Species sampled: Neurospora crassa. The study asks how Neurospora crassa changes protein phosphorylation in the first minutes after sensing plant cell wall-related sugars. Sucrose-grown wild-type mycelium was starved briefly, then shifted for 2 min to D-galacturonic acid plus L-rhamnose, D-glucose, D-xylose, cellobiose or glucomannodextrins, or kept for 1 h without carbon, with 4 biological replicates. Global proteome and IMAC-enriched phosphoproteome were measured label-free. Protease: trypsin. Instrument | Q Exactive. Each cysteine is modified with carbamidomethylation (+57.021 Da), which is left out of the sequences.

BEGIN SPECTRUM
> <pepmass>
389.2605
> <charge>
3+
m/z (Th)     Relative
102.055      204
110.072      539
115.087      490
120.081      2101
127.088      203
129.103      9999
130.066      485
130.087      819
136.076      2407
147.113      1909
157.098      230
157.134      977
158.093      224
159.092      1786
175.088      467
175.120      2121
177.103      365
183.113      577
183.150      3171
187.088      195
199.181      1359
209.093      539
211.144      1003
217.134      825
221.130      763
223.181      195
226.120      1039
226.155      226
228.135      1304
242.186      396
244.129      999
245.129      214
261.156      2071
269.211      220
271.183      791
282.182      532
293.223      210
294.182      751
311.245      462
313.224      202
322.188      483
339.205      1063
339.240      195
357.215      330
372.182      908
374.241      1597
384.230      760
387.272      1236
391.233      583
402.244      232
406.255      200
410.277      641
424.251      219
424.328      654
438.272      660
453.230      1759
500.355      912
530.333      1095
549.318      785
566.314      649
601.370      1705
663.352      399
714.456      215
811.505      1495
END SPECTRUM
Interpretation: ILKPIAGVLNK (0.99)
Error: +0.2 ppm
Matched intensity: 45%
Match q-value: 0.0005
Stretches of unproven order: I1-K3, G7-V8
Labelled peaks: [(129.103, "y1-H2O"), (130.087, "y1-NH3"), (147.113, "y1"), (199.181, "a2"), (228.135, "int(AGV)"), (244.129, "y2-NH3"), (261.156, "y2"), (282.182, "int(PIA)"), (339.205, "int(PIAG)"), (339.240, "int(LKP)"), (357.215, "y3-NH3"), (374.241, "y3"), (406.255, "y8++"), (410.277, "int(KPIA)"), (438.272, "int(PIAGV)"), (530.333, "y5"), (601.370, "y6"), (714.456, "y7"), (811.505, "y8")]